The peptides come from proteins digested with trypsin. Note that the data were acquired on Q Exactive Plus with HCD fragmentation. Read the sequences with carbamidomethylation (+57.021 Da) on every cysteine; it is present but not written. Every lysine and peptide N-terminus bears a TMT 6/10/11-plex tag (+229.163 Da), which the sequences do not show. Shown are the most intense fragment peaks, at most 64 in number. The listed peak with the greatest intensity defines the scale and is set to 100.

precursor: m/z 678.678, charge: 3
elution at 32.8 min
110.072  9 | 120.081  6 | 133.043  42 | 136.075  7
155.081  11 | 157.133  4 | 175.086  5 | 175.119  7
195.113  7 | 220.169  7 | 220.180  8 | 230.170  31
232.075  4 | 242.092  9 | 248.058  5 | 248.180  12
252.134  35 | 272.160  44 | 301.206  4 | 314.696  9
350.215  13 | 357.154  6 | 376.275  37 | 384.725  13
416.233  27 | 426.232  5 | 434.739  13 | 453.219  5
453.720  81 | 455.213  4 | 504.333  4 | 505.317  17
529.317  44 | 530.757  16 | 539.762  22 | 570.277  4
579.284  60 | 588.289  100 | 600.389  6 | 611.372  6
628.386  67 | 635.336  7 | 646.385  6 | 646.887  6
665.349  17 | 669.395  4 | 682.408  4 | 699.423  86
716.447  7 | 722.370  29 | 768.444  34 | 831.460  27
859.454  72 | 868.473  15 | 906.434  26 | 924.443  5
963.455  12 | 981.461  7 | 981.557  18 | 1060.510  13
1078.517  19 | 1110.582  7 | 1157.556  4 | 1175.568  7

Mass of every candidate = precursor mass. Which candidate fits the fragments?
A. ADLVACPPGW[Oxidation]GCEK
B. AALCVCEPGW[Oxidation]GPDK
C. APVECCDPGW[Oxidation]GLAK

A (ADLVACPPGW[Oxidation]GCEK).

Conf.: good, 90%
Peak annotations: {"y1": 376.275, "y2": 505.317, "y3": 665.349, "y4": 722.370, "y5": 924.443, "y6": 981.461, "y7": 1078.517, "y7^2": 539.762, "y8": 1175.568, "y8^2": 588.289, "b1": 301.206, "b2": 416.233, "b3": 529.317, "b4": 628.386, "b5": 699.423, "b6": 859.454, "b9": 1110.582, "y5-18": 906.434, "y5-18^2": 453.720, "y6-18": 963.455, "y7-18": 1060.510, "y7-18^2": 530.757, "y8-18": 1157.556, "y8-18^2": 579.284, "a4": 600.389, "a6": 831.460, "internal PG": 155.081, "internal PP": 195.113, "internal AC": 232.075, "internal PPG": 252.134, "internal PGW[Oxidation]": 357.154, "Imm-C(cam)": 133.043, "cleaved tag": 230.170}